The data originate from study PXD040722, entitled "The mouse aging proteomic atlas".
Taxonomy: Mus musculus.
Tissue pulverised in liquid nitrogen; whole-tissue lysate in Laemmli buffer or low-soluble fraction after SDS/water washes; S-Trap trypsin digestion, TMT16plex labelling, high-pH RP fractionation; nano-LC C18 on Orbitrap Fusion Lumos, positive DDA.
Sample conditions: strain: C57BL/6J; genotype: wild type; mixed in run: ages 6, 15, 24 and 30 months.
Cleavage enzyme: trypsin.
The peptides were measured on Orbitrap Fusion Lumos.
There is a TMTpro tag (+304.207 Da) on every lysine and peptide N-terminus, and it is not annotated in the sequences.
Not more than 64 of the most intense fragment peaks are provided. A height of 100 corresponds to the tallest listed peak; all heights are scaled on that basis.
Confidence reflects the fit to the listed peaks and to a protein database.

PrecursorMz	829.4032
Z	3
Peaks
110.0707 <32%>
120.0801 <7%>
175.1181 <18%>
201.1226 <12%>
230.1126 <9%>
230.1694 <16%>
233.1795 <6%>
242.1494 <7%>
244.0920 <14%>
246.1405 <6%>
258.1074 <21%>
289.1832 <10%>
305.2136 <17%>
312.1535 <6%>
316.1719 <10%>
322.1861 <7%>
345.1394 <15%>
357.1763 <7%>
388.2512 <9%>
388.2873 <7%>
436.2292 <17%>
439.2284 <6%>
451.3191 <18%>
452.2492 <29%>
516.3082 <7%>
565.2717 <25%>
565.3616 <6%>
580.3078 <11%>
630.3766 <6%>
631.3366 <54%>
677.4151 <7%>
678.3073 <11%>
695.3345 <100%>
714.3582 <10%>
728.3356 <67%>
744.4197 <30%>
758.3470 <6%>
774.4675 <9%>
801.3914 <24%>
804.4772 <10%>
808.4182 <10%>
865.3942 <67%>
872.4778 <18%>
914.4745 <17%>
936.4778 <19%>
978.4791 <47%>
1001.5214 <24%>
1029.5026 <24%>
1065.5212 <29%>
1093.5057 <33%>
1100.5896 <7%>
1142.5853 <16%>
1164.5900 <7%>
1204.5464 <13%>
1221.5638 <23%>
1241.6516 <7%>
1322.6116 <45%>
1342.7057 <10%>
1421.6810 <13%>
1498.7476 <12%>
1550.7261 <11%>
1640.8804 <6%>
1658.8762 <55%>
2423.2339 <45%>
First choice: M(ox)QDLQEVTQDLHYENFR
Match confidence: 99%
Modified residues: oxidation on M1
Chemical formula: C101[13C]7H165N27[15N]2O36S
Monoisotopic mass: 2485.1868 Da
Precursor mass error: +0.4 ppm
Intensity explained: 71%
Bond coverage: 16 of 16
Protein match: Septin-2 (Septin2, P42208)
Residues: 284-300
Organism: Mus musculus
Marked peaks: 110.0707 -> immonium H | 120.0801 -> immonium F | 175.1181 -> y1 | 201.1226 -> internal VT | 230.1126 -> internal TQ | 242.1494 -> internal LQ | 244.0920 -> internal QD | 258.1074 -> internal QE | 305.2136 -> whole tag | 322.1861 -> y2 | 345.1394 -> internal TQD | 357.1763 -> internal QDL | 436.2292 -> y3 | 452.2492 -> b1 | 516.3082 -> b2-64 | 565.2717 -> y4 | 580.3078 -> b2 | 631.3366 -> b3-64 | 678.3073 -> b3-17 | 695.3345 -> b3 | 728.3356 -> y5 | 744.4197 -> b4-64 | 808.4182 -> b4 | 865.3942 -> y6 | 872.4778 -> b5-64 | 936.4778 -> b5 | 978.4791 -> y7 | 1001.5214 -> b6-64 | 1065.5212 -> b6 | 1093.5057 -> y8 | 1100.5896 -> b7-64 | 1164.5900 -> b7 | 1204.5464 -> y9-17 | 1221.5638 -> y9 | 1322.6116 -> y10 | 1421.6810 -> y11 | 1550.7261 -> y12